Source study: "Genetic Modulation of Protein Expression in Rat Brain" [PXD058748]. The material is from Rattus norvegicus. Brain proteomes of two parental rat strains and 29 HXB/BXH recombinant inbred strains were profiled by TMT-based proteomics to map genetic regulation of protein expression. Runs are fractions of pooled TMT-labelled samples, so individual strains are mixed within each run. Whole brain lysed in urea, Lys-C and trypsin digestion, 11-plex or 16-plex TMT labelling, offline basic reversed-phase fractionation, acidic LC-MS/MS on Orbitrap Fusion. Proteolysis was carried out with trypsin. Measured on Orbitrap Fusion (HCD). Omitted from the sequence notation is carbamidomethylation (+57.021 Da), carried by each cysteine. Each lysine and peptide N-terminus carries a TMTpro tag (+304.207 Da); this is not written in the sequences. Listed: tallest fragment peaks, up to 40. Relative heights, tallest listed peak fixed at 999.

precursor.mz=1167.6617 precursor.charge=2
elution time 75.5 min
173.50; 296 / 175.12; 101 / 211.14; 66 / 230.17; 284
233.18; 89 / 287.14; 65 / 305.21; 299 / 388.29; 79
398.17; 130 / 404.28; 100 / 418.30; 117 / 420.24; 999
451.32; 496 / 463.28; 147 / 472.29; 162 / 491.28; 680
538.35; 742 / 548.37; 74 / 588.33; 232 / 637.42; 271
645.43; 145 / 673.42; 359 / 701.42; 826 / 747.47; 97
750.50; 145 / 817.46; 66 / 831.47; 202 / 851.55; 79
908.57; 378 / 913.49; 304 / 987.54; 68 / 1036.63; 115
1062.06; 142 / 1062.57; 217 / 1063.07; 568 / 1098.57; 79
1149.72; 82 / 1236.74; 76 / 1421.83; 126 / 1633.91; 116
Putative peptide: DAPLPDGQSLQGTLVSK
Estimated probability: 99%
Formula: C90[13C]14H174N22[15N]4O33
Monoisotopic mass: 2333.3088 Da
Precursor error: +0.0 ppm
Bonds covered: 14 of 16
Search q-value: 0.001
Neutral mass: 2333.309 Da
Order not fixed by the main ion series: P5-D6, G7-Q8
Explained peaks: 420.24 = b1 | 701.42 = b4 | 538.35 = y2 | 491.28 = b2 | 451.32 = y1 | 908.57 = y6 | 673.42 = a4 | 913.49 = b6 | 305.21 = tag ion | 637.42 = y3 | 588.33 = b3 | 463.28 = a2 | 750.50 = y4 | 398.17 = internal PDGQ | 1421.83 = y11 | 1633.91 = y13 | 1036.63 = y7 | 1149.72 = y8 | 851.55 = y5 | 1098.57 = b8 | 1236.74 = y9 | 817.46 = y13²⁺ | 211.14 = internal PL | 287.14 = internal QGT